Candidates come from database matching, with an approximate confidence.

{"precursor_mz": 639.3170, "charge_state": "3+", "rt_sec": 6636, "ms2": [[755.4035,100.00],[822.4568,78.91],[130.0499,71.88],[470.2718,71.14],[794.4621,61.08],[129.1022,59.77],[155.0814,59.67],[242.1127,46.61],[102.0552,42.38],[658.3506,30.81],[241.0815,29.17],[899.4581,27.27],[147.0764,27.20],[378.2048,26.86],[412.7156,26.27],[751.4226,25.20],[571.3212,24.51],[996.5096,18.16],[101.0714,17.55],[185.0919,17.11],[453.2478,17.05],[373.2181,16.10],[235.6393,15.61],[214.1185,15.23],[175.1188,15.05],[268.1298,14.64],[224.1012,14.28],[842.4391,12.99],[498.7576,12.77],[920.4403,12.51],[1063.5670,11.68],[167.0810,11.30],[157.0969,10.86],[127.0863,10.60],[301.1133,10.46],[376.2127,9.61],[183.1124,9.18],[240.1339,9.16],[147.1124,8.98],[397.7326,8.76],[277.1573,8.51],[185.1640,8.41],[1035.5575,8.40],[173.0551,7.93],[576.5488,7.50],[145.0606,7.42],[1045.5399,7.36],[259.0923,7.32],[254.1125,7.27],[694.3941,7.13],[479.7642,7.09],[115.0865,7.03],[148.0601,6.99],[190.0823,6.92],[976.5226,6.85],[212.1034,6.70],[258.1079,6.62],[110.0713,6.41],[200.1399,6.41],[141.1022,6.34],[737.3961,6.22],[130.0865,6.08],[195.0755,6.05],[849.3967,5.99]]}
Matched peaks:
| m/z | ion |
|---|---|
| 175.1188 | y1 |
| 373.2181 | y3 |
| 470.2718 | y4 |
| 235.6393 | y4++ |
| 571.3212 | y5 |
| 658.3506 | y6 |
| 755.4035 | y7 |
| 378.2048 | y7++ |
| 842.4391 | y8 |
| 899.4581 | y9 |
| 996.5096 | y10 |
| 498.7576 | y10++ |
| 849.3967 | b9 |
| 920.4403 | b10 |
| 453.2478 | y4-NH3 |
| 277.1573 | y5-H2O++ |
| 737.3961 | y7-H2O |
| 412.7156 | y8-H2O++ |
| 212.1034 | b3-H3PO4 |
| 694.3941 | b8-H3PO4 |
| 751.4226 | b9-H3PO4 |
| 376.2127 | b9-H3PO4++ |
| 822.4568 | b10-H3PO4 |
| 976.5226 | b12-H3PO4 |
| 1063.5670 | b13-H3PO4 |
| 115.0865 | a2 |
| 127.0863 | int PG-CO |
| 129.1022 | int GV-CO |
| 145.0606 | int GS |
| 155.0814 | int PG |
| 157.0969 | int GV |
| 167.0810 | int SP-H2O |
| 185.0919 | int SP |
| 214.1185 | int GGV |
| 224.1012 | int PGS-H2O |
| 242.1127 | int PGS |
Best match: AAS[Phospho]LRGGVGAPGSPSTPPTR
Est. probability: 99%
Modified residues: phosphorylation on S3
Molecular formula: C77H131N26O29P
Calculated monoisotopic mass: 1914.9313 Da
Precursor mass error: -1.1 ppm
Matched intensity: 67%
Cleavages seen: 10 of 19
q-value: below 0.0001
Species: Homo sapiens
Observed mass: 1914.929 Da
Stretches of unproven order: A1-G9, P18-T19

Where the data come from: Sample origin: Homo sapiens. The sample: health: multiple myeloma; strain: AMO-1; extract: phosphopeptide enrichment (Fe3+-IMAC). Digestion protease: trypsin. Run on Q Exactive Plus, fragmented with HCD.